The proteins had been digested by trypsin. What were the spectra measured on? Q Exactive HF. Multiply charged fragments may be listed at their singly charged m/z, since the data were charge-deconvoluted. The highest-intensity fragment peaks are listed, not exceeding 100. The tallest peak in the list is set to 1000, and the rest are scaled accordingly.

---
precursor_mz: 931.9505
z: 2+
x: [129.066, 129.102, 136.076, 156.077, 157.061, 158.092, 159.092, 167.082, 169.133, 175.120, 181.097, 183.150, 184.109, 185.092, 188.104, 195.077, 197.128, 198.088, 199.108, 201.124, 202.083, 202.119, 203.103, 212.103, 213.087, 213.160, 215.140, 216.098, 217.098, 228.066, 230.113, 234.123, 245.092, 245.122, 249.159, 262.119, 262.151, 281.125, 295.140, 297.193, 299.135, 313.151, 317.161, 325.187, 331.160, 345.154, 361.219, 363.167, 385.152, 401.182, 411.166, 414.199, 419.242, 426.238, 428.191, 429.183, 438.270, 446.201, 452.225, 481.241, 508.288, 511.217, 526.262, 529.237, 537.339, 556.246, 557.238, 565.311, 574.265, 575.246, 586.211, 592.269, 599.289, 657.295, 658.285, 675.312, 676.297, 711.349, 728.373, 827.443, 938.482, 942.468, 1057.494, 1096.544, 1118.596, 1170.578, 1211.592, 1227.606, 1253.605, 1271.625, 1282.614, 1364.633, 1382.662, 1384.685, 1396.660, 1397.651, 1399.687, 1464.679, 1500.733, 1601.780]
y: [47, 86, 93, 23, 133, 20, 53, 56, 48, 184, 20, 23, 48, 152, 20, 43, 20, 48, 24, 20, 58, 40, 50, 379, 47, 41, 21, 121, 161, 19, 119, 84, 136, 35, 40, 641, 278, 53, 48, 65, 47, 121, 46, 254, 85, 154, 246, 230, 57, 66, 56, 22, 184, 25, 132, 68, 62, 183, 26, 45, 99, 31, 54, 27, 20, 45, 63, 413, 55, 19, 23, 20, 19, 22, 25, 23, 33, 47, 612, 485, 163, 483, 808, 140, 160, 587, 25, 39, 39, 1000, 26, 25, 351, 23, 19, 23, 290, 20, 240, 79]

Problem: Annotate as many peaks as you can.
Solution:
175.12 → y1 +R
262.15 → y2 +S
361.22 → y3 +V
508.29 → y4 +F
565.31 → y5 +G
728.37 → y6 +Y
827.44 → y7 +V
942.47 → y8 +D
1057.49 → y9 +D
1170.58 → y10 +L
1271.63 → y11 +T
1399.69 → y12 +Q
1500.73 → y13 +T
262.12 → b2 +FN
363.17 → b3 +T
592.27 → b5 +TQ
158.09 → y1-17
245.12 → y2-17
711.35 → y6-17
1253.61 → y11-18
1382.66 → y12-17
245.09 → b2-17
345.15 → b3-18
446.20 → b4-18
574.27 → b5-18
575.25 → b5-17
675.31 → b6-18
676.30 → b6-17
234.12 → a2
185.09 → int(TT-18)
188.10 → int(NT-28)
197.13 → int(TL-18)
198.09 → int(NT-18)
202.12 → int(TQ-28)
203.10 → int(TT)
212.10 → int(TQ-18)
215.14 → int(TL)
216.10 → int(NT)
230.11 → int(TQ)
313.15 → int(TTQ-18)
331.16 → int(TTQ)
136.08 → immonium Y

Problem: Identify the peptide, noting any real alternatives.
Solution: FNTTQTLDDVYGFVSR
Confidence in the match: 0.99
Also possible: none close

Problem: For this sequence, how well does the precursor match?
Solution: Theoretical m/z = 931.9496, thus error = +1.0 ppm.

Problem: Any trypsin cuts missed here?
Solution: Missed cleavages: none.